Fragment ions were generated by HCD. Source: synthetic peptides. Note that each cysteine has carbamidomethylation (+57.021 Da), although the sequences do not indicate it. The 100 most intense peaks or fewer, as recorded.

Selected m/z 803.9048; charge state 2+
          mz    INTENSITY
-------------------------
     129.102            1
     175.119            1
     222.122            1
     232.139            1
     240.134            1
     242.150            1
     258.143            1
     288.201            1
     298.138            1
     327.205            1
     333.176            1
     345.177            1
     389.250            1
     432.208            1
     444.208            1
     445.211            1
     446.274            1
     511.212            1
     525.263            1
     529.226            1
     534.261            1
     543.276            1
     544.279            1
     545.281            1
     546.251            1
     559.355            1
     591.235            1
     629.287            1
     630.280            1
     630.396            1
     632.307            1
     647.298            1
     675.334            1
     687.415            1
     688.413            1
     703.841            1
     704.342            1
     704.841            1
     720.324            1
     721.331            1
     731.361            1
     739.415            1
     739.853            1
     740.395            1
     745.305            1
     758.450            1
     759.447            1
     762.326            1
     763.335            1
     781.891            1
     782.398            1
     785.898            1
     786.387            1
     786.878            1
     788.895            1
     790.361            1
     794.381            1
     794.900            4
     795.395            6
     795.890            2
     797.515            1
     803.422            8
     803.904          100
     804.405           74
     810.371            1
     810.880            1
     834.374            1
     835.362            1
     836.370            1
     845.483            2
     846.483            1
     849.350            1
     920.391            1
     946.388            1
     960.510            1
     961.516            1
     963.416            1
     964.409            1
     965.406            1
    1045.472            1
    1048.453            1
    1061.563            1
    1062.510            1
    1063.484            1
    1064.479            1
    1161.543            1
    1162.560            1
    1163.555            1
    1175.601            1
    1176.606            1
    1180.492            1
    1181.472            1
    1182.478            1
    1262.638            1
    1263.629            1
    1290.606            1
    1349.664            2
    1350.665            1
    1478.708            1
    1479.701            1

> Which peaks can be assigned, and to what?
- y1+, 175.119
- y2+, 288.201
- y3+, 389.250
- y4+, 446.274
- y5+, 559.355
- y6+, 630.396
- y7+, 687.415
- y8+, 758.450
- y9+, 845.483
- y10+, 960.510
- y11+, 1061.563
- y12+, 1175.601
- y13+, 1262.638
- y14+, 1349.664
- y14++, 675.334
- y15+, 1478.708
- y15++, 739.853
- b2+, 258.143
- b3+, 345.177
- b4+, 432.208
- b5+, 546.251
- b6+, 647.298
- b7+, 762.326
- b8+, 849.350
- b9+, 920.391
- b11+, 1048.453
- b12+, 1161.543
- b2-H2O+, 240.134
- b5-NH3+, 529.226
- b6-H2O+, 629.287
- b6-NH3+, 630.280
- b7-NH3+, 745.305
- precursor-H2O++, 794.900
- precursor-NH3++, 795.395
- precursor++, 803.904
- internal-GAL, 242.150
- y7+ 13C, 688.413
- y8+ 13C, 759.447
- b7+ 13C, 763.335
- precursor-NH3++ 13C, 795.890
- precursor++ 13C, 804.405
- y9+ 13C, 846.483
- y10+ 13C, 961.516
- y12+ 13C, 1176.606
- y14+ 13C, 1350.665
- y15+ 13C, 1479.701

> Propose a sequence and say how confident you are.
KESSNTDSAGALGTLR (confidence 0.99)

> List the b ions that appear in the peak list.
b2, b3, b4, b5, b6, b7, b8, b9, b11 and b12.

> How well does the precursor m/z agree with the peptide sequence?
The m/z should be 803.9052 in theory, so the error is -0.5 ppm.